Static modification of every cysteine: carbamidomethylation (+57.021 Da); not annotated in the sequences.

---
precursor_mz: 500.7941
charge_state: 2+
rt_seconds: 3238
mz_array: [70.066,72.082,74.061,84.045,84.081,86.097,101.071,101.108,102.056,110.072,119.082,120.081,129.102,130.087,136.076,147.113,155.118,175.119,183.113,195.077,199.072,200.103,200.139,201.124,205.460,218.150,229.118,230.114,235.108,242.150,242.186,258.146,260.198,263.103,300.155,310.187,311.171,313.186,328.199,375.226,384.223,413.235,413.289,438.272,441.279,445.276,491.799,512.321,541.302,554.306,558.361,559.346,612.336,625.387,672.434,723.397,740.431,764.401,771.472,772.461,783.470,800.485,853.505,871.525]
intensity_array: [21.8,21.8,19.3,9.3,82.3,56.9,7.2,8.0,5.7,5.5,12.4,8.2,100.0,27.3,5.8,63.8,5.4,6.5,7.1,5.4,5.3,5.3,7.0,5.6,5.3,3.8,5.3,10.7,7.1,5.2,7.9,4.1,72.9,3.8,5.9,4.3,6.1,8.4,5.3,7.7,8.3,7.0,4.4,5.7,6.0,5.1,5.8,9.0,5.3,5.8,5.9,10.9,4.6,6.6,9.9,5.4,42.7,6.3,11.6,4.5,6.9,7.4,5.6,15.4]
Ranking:
1. TQNVLGLQK [99%]
Modifications: none
Precursor mass error: +2.3 ppm
Bond coverage: 4 of 8
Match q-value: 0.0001
Ions assigned:
m/z 147.113: y1 +K
m/z 445.276: y4 +GLQ
m/z 558.361: y5 +L
m/z 771.472: y7 +NV
m/z 230.114: b2 +TQ
m/z 129.102: y1-H2O
m/z 130.087: y1-NH3
m/z 258.146: y2-NH3
m/z 74.061: a1
m/z 384.223: NVLG internal
m/z 72.082: immonium V
m/z 84.045: immonium Q-NH3
m/z 84.081: immonium K-NH3
m/z 86.097: immonium L/I
m/z 101.071: immonium Q
m/z 101.108: immonium K

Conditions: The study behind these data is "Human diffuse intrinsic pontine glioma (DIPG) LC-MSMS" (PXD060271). Source organism: Homo sapiens. The sample: material: cells; extract: anti-Flag immunoprecipitation. The proteins had been digested by trypsin. Precursors were fragmented using HCD; instrument: Q Exactive HF.